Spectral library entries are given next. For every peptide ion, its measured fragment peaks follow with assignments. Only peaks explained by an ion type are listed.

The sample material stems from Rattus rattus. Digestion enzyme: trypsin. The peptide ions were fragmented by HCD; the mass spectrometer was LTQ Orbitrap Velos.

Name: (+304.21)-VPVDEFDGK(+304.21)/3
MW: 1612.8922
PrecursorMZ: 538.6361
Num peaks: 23
102.055 7 imm. E
169.133 21 int. PV-CO
197.128 7 int. PV
215.103 1 int. VD
217.082 6 int. DE-CO
235.107 2 int. FD-CO
245.076 9 int. DE
263.102 2 int. FD
305.209 15 intact tag
312.155 23 int. PVD
344.144 1 int. VDE
376.283 15 a1
404.278 100 b1
441.197 5 int. PVDE
451.315 6 y1
501.329 1 b2
508.336 23 y2
600.398 2 b3
605.353 3 y3-H2O
623.362 12 y3
715.425 6 b4
770.431 2 y4
844.467 2 b5
Posterior probability: 99%

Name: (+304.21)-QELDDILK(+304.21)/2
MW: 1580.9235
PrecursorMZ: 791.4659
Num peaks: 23
305.210 16 intact tag
405.273 12 a1
433.268 73 b1
445.264 23 y5-H2O^2
451.315 63 y1
473.186 4 int. ELDD
534.316 14 a2
545.283 3 b2-NH3
562.311 50 b2
564.399 23 y2
647.402 7 a3
675.395 18 b3
677.483 15 y3
773.400 3 b4-NH3
887.441 8 b5-H2O
888.426 8 b5-NH3
905.448 100 b5
990.541 5 a6
1000.528 3 b6-H2O
1001.520 3 b6-NH3
1018.534 28 b6
1131.618 14 b7
1149.658 6 y7
Posterior probability: 99%

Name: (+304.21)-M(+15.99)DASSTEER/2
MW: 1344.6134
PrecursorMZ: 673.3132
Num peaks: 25
102.055 7 imm. E
112.087 4 imm. R-NH3
158.092 9 y1-NH3
175.119 56 y1
287.137 9 y2-NH3
304.162 59 y2
305.210 6 intact tag
433.203 6 y3
452.247 7 b1
503.274 34 b2-CH4SO
517.222 5 y4-NH3
534.251 8 y4
567.270 8 b2
574.312 8 b3-CH4SO
604.258 4 y5-NH3
621.282 14 y5
641.313 100 prec-CH4SO^2
661.346 6 b4-CH4SO
708.313 14 y6
748.374 4 b5-CH4SO
761.341 7 y7-H2O
779.354 83 y7
877.359 5 y8-NH3
894.381 26 y8
1107.505 3 b8-CH4SO
Posterior probability: 99%